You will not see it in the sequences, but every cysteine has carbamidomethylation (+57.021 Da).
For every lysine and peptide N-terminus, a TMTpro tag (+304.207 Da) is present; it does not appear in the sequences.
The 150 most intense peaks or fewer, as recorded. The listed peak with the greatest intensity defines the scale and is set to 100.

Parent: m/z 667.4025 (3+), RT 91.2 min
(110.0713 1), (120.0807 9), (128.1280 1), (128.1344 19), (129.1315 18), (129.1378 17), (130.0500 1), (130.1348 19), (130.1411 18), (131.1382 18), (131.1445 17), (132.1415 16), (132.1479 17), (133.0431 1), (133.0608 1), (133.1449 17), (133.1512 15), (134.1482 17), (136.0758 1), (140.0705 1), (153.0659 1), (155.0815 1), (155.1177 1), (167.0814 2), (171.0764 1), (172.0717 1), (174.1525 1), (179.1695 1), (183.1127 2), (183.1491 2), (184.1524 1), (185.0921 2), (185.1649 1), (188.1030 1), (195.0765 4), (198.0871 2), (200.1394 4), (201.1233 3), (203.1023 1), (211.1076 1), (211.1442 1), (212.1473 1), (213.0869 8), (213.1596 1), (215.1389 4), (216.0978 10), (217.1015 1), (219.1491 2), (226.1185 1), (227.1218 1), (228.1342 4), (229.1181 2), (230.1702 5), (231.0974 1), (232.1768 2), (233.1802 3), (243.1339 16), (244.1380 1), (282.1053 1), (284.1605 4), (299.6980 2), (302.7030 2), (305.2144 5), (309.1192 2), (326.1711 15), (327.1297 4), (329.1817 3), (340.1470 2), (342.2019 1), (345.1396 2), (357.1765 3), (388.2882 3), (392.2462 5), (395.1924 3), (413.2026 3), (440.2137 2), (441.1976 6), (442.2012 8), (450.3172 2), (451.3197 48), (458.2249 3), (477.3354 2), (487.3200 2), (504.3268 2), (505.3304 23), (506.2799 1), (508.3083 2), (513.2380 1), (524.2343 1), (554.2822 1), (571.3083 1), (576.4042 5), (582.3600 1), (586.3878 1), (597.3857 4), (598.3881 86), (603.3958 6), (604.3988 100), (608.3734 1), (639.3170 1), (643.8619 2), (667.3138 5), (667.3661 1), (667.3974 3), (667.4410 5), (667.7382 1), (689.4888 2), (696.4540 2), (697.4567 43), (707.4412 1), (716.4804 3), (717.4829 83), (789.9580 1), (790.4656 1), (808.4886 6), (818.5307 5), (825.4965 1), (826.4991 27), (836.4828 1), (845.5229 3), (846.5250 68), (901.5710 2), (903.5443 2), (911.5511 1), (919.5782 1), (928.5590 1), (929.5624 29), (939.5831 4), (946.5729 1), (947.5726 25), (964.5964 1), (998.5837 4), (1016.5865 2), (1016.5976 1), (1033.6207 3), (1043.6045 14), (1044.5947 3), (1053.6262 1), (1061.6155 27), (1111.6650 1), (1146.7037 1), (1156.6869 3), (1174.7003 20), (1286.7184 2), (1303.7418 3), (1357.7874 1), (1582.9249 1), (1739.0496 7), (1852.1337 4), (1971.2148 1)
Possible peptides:
#1 SLVLETNLEVFK	99%
Modifications: only the fixed ones; Mass error: +0.3 ppm; Cleavages seen: 11 of 11; Protein: Dehydrogenase/reductase 7 (Dhrs7, D4A0T8); Protein positions: 145-156; Protein's organism: Rattus norvegicus; Order taken from the database: none
Annotated peaks:
y1 451.3197
y2 598.3881
y2^2 299.6980
y3 697.4567
y4 826.4991
y5 939.5831
y6 1053.6262
b1 392.2462
b2 505.3304
b3 604.3988
b4 717.4829
b5 846.5250
b6 947.5726
b7 1061.6155
b8 1174.7003
b9 1303.7418
y4-H2O 808.4886
b2-H2O 487.3200
b3-H2O 586.3878
b6-H2O 929.5624
b7-H2O 1043.6045
b7-NH3 1044.5947
b8-H2O 1156.6869
b9-NH3 1286.7184
a2 477.3354
a3 576.4042
a4 689.4888
a5 818.5307
a6 919.5782
a7 1033.6207
a8 1146.7037
p^3 667.3974
LV-CO internal 185.1649
TN-CO internal 188.1030
TN-H2O internal 198.0871
NL-CO internal 200.1394
EV-CO internal 201.1233
ET-CO internal 203.1023
EV-H2O internal 211.1076
ET-H2O internal 213.0869
LV internal 213.1596
LE-CO internal 215.1389
TN internal 216.0978
NL internal 228.1342
EV internal 229.1181
ET internal 231.0974
LE internal 243.1339
ETN-H2O internal 327.1297
TNL internal 329.1817
VLE internal 342.2019
ETN internal 345.1396
NLE internal 357.1765
LETN internal 458.2249
imm(F) 120.0807
whole tag 305.2144
reporter ion 128.1280
reporter ion 128.1344
reporter ion 129.1315
reporter ion 129.1378
reporter ion 130.1348
reporter ion 130.1411
reporter ion 131.1382
reporter ion 131.1445
reporter ion 132.1415
reporter ion 132.1479
reporter ion 133.1449
reporter ion 133.1512
reporter ion 134.1482
TN internal iso1 217.1015
LE internal iso1 244.1380
p^3 iso1 667.7382

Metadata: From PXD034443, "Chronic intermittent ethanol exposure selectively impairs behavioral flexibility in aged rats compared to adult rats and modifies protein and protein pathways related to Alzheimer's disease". Species sampled: Rattus norvegicus. Conditions of this sample: material: hippocampus; time: aged (70 weeks old at start); tmt mix: ethanol gavage and water gavage rats; fraction: 9. Digestion protease: trypsin. The spectra were recorded on Q Exactive HF.